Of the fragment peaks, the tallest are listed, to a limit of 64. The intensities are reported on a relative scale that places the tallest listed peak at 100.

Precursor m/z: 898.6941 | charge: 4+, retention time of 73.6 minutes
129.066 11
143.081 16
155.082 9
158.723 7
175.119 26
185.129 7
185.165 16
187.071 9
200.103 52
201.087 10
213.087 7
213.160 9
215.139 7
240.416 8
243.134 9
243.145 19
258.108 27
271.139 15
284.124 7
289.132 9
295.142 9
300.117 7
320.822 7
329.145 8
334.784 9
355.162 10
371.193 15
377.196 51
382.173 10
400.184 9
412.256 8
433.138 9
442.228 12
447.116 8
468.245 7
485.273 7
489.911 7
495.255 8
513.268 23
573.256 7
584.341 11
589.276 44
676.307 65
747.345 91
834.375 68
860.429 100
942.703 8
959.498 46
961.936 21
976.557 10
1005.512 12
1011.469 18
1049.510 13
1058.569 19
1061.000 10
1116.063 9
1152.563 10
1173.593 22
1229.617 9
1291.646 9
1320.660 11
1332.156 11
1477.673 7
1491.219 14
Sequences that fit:
#1 AAGAELVGMEDLADQIKKGEMNFDVVIASPDAMR (confidence 90%)
Mods: none; Theoretical neutral mass: 3590.7419 Da; Mass error: +1.5 ppm; Intensity explained: 72%; From protein: Large ribosomal subunit protein uL1 (rplA, P0A7L2); Protein positions: 89-122; Stretches of unproven order: V7-E10, D11-N22, P30-D31, A32-M33
Peak labels:
175.119: y1+
377.196: y3+
589.276: y5+
295.142: y5++
676.307: y6+
747.345: y7+
860.429: y8+
959.498: y9+
1058.569: y10+
1173.593: y11+
1320.660: y12+
1332.156: y24++
143.081: b2+
200.103: b3+
271.139: b4+
400.184: b5+
513.268: b6+
289.132: y2-NH3+
1116.063: y20-H2O++
382.173: b5-H2O+
495.255: b6-H2O+
243.145: a4+
485.273: a6+
129.066: AG internal
185.129: LA internal
185.165: LV-CO internal
187.071: AD internal
201.087: AE internal
213.087: PD internal
213.160: LV internal
215.139: EL-CO internal
243.134: EL internal
258.108: GAE internal
284.124: PDA internal
300.117: SPD internal
329.145: AGAE internal
371.193: GAEL internal
433.138: GMED internal

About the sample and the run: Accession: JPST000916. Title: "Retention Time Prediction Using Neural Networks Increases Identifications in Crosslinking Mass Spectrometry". The sample originates from Escherichia coli. Proteins were cut into peptides with trypsin. Measurements were performed with Q Exactive as the instrument.